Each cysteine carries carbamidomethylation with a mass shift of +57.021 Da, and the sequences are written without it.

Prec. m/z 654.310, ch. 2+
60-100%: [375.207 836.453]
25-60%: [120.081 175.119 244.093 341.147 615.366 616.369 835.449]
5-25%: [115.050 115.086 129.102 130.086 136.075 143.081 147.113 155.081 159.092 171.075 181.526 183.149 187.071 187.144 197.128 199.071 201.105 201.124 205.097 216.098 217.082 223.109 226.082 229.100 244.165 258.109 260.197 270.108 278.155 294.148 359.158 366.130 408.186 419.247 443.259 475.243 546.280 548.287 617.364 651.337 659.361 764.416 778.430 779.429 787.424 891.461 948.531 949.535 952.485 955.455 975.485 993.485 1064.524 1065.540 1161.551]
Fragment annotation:
115.050 → b(2)
120.081 → immonium F
129.102 → y(1)-H2O
130.086 → y(1)-NH3
147.113 → y(1)
216.098 → a(3)
226.082 → b(3)-H2O
244.093 → b(3)
260.197 → y(2)
651.337 → y(5)
764.416 → y(6)
975.485 → y(8)-H2O
993.485 → y(8)
1064.524 → y(9)
Peptide call: GGEADNLDEFLK - 0.99
Modifications: none
Elemental formula: C56H86N14O22
Theoretical neutral mass: 1306.6041 Da
From protein: Double-strand-break repair protein rad21 homolog (Rad21, Q61550)
Location: 407-418
Measured neutral mass: 1306.605 Da
Stretches of unproven order: D5-N6, D8-F10
Likely co-fragmented peptide: AADTIGYPVMIR [z=2] - b(2) 143.081, y(1) 175.119, b(3) 258.109, b(4) 359.158, y(5) 615.366, y(6) 778.430, y(7) 835.449, y(8) 948.531

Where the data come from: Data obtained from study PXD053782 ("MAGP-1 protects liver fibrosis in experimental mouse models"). The sample is from Mus musculus. Sample conditions: material: liver extracellular matrix scaffold; genotype: wild type (Mfap2+/+ littermate); treatment: carbon tetrachloride (CCl4) injection; time: 8 weeks of CCl4; extract: decellularized insoluble matrix, in-solution digest. Proteins were digested with trypsin. Spectra were acquired by HCD fragmentation; the instrument was LTQ Orbitrap Elite.